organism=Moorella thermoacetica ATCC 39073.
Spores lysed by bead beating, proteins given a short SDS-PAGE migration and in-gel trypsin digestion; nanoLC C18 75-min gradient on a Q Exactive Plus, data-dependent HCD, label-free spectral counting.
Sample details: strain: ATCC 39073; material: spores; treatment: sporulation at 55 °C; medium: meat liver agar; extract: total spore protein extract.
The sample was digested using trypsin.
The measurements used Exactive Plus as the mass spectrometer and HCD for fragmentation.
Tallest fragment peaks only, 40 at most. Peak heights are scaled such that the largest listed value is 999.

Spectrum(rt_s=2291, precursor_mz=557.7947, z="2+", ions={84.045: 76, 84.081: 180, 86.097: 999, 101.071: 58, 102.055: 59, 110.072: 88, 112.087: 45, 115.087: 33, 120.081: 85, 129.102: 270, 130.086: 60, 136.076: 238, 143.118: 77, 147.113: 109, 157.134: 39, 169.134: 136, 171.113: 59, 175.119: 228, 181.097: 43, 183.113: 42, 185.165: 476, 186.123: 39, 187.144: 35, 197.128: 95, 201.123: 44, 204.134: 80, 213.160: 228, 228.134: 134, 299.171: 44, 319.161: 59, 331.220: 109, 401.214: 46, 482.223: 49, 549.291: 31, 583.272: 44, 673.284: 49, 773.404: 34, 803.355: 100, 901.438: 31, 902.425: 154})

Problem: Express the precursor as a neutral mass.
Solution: From (m/z − 1.00728) × 2 we get 1113.575 Da.

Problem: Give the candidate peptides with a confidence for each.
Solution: IVVGYTYDGK
Probability correct: 0.99

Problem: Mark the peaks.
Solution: 84.081: imm. K-NH3 | 86.097: imm. L/I | 129.102: y1-H2O | 130.086: y1-NH3 | 136.076: imm. Y | 147.113: y1 | 185.165: a2 | 186.123: y2-H2O | 204.134: y2 | 213.160: b2 | 319.161: y3 | 482.223: y4 | 583.272: y5 | 803.355: y7 | 902.425: y8

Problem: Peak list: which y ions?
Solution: y1, y2, y3, y4, y5, y7 and y8.

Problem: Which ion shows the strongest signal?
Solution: The peak at m/z 86.097 is assigned to imm. L/I, which represents the immonium ion of leucine or isoleucine.

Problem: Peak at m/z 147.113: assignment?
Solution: The peak at m/z 147.113 is the ion y1, which here means the last residue (K), charge 1+.